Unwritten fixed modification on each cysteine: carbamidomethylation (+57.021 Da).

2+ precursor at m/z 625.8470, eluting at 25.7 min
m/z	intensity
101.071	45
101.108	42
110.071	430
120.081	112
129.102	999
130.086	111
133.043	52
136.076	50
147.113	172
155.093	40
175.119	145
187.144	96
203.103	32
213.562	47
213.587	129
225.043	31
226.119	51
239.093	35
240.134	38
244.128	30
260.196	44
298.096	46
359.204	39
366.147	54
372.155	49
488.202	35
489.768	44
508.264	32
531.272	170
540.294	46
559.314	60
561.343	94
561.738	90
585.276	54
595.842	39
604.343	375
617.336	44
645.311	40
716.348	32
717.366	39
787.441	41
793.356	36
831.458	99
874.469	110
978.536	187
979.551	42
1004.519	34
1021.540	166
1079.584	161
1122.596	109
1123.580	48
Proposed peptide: no reliable match
Observed mass: 1249.679 Da

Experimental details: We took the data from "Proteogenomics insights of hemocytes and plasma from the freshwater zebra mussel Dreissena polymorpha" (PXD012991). Sample organism: Dreissena polymorpha. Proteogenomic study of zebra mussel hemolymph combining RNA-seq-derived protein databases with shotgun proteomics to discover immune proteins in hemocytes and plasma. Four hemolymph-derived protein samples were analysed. Protein cleavage by trypsin. MS used: Q Exactive.